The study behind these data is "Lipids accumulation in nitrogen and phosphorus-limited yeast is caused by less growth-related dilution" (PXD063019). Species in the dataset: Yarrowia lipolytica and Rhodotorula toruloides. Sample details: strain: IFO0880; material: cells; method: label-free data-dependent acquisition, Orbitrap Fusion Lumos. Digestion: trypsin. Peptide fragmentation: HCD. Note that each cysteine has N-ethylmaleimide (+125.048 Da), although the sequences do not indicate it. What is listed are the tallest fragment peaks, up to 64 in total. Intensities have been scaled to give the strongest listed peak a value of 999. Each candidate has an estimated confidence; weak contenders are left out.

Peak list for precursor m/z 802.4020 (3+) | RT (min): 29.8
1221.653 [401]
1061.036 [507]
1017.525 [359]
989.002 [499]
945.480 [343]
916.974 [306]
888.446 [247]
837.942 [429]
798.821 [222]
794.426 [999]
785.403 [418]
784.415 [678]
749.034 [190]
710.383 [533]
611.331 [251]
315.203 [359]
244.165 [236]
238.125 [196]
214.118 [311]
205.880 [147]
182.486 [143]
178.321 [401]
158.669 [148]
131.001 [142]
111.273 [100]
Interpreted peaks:
ion	m/z
y2	244.165
y12	1221.653
y12^2+	611.331
y14^2+	710.383
y16^2+	794.426
y17^2+	837.942
y18^2+	888.446
y19^2+	916.974
y20^2+	945.480
y21^2+	989.002
y22^2+	1017.525
y23^2+	1061.036
b3	214.118
y16-18^2+	785.403
ID: AAAASGSGGTSPAPTPAAASPKPEEPK (90%)
Elemental formula: C102H165N29O38; Monoisotopic mass: 2404.1870 Da; Mass error: -1.2 ppm; Share of listed intensity explained: 68%; Bonds covered: 12 of 26; Measured neutral mass: 2404.184 Da; Specificity: one end was not made by the enzyme